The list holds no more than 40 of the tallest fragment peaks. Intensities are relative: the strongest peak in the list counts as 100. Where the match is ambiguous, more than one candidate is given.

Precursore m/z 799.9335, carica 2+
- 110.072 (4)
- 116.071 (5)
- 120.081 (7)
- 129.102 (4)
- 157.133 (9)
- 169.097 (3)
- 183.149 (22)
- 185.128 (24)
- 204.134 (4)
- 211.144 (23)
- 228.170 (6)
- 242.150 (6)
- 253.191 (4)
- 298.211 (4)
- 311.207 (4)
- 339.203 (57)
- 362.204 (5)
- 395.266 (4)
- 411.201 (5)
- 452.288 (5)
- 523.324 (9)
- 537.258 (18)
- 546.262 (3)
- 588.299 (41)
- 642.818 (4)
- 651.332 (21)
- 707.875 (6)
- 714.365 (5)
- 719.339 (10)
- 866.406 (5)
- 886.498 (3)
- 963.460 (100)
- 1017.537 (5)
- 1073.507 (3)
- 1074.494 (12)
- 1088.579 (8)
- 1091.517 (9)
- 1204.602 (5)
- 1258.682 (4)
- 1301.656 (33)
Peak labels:
m/z 204.134: y2
m/z 362.204: y4
m/z 588.299: y6
m/z 719.339: y7
m/z 866.406: y8
m/z 963.460: y9
m/z 1091.517: y10
m/z 546.262: y10++
m/z 1204.602: y11
m/z 1301.656: y12
m/z 651.332: y12++
m/z 707.875: y13++
m/z 185.128: b2
m/z 298.211: b3
m/z 395.266: b4
m/z 129.102: y1-H2O
m/z 1073.507: y10-H2O
m/z 1074.494: y10-NH3
m/z 537.258: y10-H2O++
m/z 642.818: y12-NH3++
m/z 157.133: a2
m/z 183.149: IP-CO internal
m/z 211.144: IP internal
m/z 242.150: LQ internal
m/z 339.203: PLQ internal
m/z 452.288: IPLQ internal
m/z 714.365: PLQPFM internal
m/z 120.081: immonium F
Best hit: LAIPLQPFMPESAGK (confidence 0.99)
Modifications: none | Formula: C74H119N17O20S | Bond coverage: 10 of 14 | Protein match: Methionine--tRNA ligase (metG, A0ABX6ENX3) | Position in protein: 453-467 | Observed mass: 1597.852 Da | Order taken from the database: L1-A2, P10-E11, S12-A13, G14-K15

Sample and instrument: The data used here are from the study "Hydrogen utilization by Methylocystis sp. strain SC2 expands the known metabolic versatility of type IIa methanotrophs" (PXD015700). Sample from Methylocystis hydrogenophila. Experimental condition: strain: SC2; material: cells. Protein digestion was performed with trypsin. The mass spectrometer used for acquisition was Q Exactive.